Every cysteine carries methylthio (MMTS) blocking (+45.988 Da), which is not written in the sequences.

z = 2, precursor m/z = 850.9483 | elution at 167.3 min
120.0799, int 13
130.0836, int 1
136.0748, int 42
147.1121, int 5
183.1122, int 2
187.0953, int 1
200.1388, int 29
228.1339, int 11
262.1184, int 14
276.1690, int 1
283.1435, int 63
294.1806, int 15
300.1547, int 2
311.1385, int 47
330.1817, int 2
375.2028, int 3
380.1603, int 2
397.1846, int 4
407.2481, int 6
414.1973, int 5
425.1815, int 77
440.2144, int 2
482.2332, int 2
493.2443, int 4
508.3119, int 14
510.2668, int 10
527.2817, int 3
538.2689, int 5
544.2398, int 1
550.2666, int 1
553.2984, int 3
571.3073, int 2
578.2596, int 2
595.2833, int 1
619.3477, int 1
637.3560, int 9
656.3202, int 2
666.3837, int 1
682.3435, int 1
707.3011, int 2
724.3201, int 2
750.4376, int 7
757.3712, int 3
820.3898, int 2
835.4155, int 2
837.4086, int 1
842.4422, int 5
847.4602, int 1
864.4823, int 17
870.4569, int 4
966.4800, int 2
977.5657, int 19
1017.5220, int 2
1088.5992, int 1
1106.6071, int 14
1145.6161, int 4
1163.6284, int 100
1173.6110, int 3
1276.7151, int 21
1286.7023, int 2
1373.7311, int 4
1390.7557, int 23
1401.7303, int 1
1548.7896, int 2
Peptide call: YFNIGELNLETIFK (secure)
Elemental formula: C81H121N17O23 | Mass error: -0.0 ppm | Explained intensity: 90% | Backbone bonds with an ion: 11 of 13 | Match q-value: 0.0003 | Protein match: Transthyretin-like family protein (HPBE_LOCUS4295, A0A183FDH4) | Position in protein: 126-139
What each peak is: 147.1121: y1 +K | 294.1806: y2 +F | 508.3119: y4 +TI | 637.3560: y5 +E | 750.4376: y6 +L | 864.4823: y7 +N | 977.5657: y8 +L | 1106.6071: y9 +E | 1163.6284: y10 +G | 1276.7151: y11 +I | 1390.7557: y12 +N | 311.1385: b2 +YF | 425.1815: b3 +N | 538.2689: b4 +I | 595.2833: b5 +G | 837.4086: b7 +EL | 276.1690: y2-H2O | 619.3477: y5-H2O | 847.4602: y7-NH3 | 1088.5992: y9-H2O | 1145.6161: y10-H2O | 1373.7311: y12-NH3 | 578.2596: b5-NH3 | 707.3011: b6-NH3 | 820.3898: b7-NH3 | 283.1435: a2 | 397.1846: a3 | 510.2668: a4 | 200.1388: NI-CO internal | 228.1339: NI internal | 262.1184: FN internal | 300.1547: IGE internal | 375.2028: FNI internal | 414.1973: NIGE internal | 120.0799: imm F | 136.0748: imm Y

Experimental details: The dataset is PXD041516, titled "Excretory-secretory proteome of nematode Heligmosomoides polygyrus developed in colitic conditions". The origin of the sample is Heligmosomoides polygyrus bakeri. Sample details: material: excretory-secretory products; time: L4 stage (6 days post infection). Digestion was done with trypsin. The mass spectrometer used for acquisition was LTQ Orbitrap Elite.